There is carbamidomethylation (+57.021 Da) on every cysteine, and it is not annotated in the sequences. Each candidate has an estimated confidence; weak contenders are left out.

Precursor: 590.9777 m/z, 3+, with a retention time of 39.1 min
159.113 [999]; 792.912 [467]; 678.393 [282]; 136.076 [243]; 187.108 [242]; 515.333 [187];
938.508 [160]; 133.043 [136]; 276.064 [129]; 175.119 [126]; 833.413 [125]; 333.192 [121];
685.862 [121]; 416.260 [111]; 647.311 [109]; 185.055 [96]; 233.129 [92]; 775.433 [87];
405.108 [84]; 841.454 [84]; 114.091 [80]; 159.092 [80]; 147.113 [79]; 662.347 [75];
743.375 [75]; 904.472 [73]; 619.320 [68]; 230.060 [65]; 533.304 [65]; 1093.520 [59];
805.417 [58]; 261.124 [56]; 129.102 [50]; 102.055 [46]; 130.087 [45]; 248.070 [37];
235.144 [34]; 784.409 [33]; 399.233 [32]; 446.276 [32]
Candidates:
1) SVVDRFEPYYVQIR (prob. 0.99)
Mods: none
Calculated monoisotopic mass: 1769.9101 Da
From protein: Apolipoprotein Ea (apoea, A0A1S3M355)
Ion assignments: 102.055 (imm E); 136.076 (imm Y); 159.113 (a_2); 175.119 (y_1); 187.108 (b_2); 233.129 (int PY-CO); 261.124 (int PY); 399.233 (y_3-NH3); 416.260 (y_3); 515.333 (y_4); 678.393 (y_5); 685.862 (y_10++); 743.375 (y_11++); 792.912 (y_12++); 805.417 (a_7); 833.413 (b_7); 841.454 (y_6); 938.508 (y_7); 1093.520 (b_9)
Further peaks fit a co-eluting peptide: CDELESLWK, 2+, precursor 590.27. Ions: 147.113 (y_1); 276.064 (b_2); 333.192 (y_2); 405.108 (b_3); 446.276 (y_3); 533.304 (y_4); 662.347 (y_5); 775.433 (y_6); 904.472 (y_7)

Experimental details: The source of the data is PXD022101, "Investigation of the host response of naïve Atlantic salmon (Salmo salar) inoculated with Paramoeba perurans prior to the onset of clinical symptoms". The sample originates from Salmo salar. Conditions of this sample: material: blood serum. The proteins had been digested by trypsin. The measurements used Q Exactive as the mass spectrometer and HCD for fragmentation.